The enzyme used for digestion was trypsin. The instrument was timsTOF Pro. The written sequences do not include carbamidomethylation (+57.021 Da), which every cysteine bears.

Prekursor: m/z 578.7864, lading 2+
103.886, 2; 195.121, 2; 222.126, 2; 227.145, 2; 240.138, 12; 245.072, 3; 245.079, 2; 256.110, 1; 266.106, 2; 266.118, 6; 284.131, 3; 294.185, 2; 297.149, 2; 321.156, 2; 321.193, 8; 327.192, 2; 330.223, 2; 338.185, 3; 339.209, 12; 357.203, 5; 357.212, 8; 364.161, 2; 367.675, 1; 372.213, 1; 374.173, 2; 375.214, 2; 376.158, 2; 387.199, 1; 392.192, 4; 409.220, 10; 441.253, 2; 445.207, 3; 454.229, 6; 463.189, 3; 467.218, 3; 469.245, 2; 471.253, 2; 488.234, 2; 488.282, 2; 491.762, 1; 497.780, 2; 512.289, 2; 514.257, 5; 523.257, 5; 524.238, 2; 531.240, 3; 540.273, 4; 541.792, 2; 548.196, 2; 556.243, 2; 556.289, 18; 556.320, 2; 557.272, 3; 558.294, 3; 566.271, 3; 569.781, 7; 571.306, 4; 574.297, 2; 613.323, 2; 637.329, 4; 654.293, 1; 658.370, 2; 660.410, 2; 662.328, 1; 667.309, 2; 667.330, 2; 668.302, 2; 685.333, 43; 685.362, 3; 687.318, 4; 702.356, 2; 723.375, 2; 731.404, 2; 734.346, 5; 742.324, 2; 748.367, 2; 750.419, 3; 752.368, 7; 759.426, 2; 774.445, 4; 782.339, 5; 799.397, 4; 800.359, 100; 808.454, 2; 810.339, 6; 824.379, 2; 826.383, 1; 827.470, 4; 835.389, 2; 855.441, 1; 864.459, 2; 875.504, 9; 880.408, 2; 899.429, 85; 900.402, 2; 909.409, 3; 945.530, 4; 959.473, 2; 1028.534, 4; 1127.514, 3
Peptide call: EKVDEFAYR
Conf.: 99%
Molecular formula: C52H77N13O17
Theoretical neutral mass: 1155.5560 Da
Mass error: +1.9 ppm
Explained intensity: 56%
Cleavages seen: 6 of 8
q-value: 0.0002
Assignments:
* 338.185 = y2
* 409.220 = y3
* 556.289 = y4
* 685.333 = y5
* 800.359 = y6
* 899.429 = y7
* 357.212 = b3
* 321.156 = y2-NH3
* 392.192 = y3-NH3
* 668.302 = y5-NH3
* 240.138 = b2-H2O
* 454.229 = b4-H2O
* 569.781 = precursor-H2O++
* 245.079 = int. DE